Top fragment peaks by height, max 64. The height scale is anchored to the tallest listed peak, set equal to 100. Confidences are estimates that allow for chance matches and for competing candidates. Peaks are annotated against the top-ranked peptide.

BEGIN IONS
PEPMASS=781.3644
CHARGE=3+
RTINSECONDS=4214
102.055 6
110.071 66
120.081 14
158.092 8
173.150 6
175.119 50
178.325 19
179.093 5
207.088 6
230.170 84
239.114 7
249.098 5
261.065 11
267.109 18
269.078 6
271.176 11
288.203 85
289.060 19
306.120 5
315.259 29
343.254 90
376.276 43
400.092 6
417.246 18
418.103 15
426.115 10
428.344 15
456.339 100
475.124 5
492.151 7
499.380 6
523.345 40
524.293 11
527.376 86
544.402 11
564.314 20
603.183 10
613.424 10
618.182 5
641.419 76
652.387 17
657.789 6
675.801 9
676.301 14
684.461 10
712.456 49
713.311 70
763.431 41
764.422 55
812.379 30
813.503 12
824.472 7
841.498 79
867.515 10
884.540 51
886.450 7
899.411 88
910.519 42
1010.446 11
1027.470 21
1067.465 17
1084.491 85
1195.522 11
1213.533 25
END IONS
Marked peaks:
ion	m/z
y1 +R	175.12
y2 +I	288.20
y3 +E	417.25
y4 +F	564.31
y5 +C(mmts)	713.31
y6 +V	812.38
y7 +S	899.41
y8 +Q	1027.47
y9 +G	1084.49
y10 +E	1213.53
y11^2 +H	675.80
b1 +(tmt)-L	343.25
b2 +L	456.34
b3 +A	527.38
b4 +N	641.42
b5 +A	712.46
b6 +E	841.50
y1-NH3	158.09
y2-NH3	271.18
y8-NH3	1010.45
y9-NH3	1067.47
y10-H2O	1195.52
b6-NH3	824.47
a1	315.26
a2	428.34
a3	499.38
a4	613.42
a5	684.46
a6	813.50
int(HE-CO)	239.11
int(HE-H2O)	249.10
int(C(triox)H-CO)	261.07
int(HE)	267.11
int(C(triox)H)	289.06
int(EC(triox)H-H2O)	400.09
int(EC(triox)H)	418.10
int(C(mmts)FE)	426.12
int(C(triox)HEG)	475.12
immonium E	102.06
immonium H	110.07
immonium F	120.08
cleaved tag	230.17
y11^2 isotope	676.30
Leading candidate: (tmt)-LLANAEC(triox)HEGQSVC(mmts)FEIR [good]
Formula: C94[13C]4H157N26[15N]O33S3
Calculated monoisotopic mass: 2341.0704 Da
Precursor mass error: +0.4 ppm
Bond coverage: 17 of 17
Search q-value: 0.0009
Source protein: Titin (Ttn, A2ASS6)
Organism: Mus musculus
Precursor neutral mass: 2341.071 Da

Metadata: The sample under study is from Mus musculus. Conditions of this sample: strain: C57BL/6J; material: quadriceps muscle; extract: TiO2 phosphopeptide enrichment (acetyl-lysine flow-through); sex: male; mixed groups: young, aged, aged + Corylin, pooled reference. Proteolysis: trypsin. Measurements were performed with Orbitrap Fusion Lumos as the instrument.